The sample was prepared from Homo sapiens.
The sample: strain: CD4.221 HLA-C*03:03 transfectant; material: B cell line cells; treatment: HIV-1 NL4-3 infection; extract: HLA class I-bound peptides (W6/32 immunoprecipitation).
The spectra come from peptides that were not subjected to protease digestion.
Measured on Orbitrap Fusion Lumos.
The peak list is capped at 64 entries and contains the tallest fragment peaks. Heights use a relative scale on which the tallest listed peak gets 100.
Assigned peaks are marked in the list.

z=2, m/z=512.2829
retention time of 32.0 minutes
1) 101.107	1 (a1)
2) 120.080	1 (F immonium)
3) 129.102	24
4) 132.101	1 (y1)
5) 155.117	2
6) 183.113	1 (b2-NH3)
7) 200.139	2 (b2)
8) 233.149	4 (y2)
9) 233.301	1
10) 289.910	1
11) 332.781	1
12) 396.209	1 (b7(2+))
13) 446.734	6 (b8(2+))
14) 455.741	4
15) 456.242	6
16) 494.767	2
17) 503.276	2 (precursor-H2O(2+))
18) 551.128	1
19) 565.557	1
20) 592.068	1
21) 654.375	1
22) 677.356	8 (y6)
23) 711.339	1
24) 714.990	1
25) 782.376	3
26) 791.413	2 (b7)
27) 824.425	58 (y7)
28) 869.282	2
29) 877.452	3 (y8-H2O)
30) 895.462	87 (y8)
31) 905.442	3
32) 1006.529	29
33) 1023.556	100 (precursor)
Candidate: KAFNRSSTL (99%)
Elemental formula: C44H74N14O14 | Calculated monoisotopic mass: 1022.5509 Da | Intensity explained: 76% | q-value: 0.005 | Order taken from the database: N4-S7